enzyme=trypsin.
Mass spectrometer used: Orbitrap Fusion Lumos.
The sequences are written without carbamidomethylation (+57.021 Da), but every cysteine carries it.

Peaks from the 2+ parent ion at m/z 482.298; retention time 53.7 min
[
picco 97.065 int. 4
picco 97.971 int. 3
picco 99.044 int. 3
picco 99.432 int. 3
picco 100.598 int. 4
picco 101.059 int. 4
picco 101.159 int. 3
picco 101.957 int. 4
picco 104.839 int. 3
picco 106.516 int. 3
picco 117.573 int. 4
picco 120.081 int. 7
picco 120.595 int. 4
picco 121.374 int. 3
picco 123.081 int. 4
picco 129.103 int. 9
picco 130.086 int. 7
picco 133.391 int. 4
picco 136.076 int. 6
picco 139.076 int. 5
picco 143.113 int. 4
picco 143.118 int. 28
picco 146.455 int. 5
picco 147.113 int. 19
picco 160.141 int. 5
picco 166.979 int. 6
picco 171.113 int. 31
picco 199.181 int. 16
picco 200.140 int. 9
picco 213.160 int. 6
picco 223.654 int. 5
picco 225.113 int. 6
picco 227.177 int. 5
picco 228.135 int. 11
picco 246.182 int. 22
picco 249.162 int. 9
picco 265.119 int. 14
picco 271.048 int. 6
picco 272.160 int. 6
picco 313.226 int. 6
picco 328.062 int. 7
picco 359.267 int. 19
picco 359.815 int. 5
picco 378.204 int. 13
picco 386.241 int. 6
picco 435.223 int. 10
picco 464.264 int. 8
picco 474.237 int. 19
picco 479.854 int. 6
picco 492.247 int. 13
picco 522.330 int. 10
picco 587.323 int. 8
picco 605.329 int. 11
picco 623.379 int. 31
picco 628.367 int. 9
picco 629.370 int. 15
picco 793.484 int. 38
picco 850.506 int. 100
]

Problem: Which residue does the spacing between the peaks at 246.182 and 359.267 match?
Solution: Difference 113.085, in line with leucine or isoleucine (L/I) (residue mass 113.084).

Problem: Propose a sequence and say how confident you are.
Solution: LGGITYIVK
Assignment confidence: 0.99

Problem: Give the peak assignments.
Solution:
ion	m/z
y1-H2O	129.103
y1-NH3	130.086
immonium Y	136.076
a2	143.118
y1	147.113
b2	171.113
a3	200.140
internal IV	213.160
b3	228.135
y2	246.182
internal TY	265.119
internal GIT	272.160
y3	359.267
internal ITY	378.204
internal GITY	435.223
y4	522.330
b6-H2O	587.323
b6	605.329
y5	623.379
y7	793.484
y8	850.506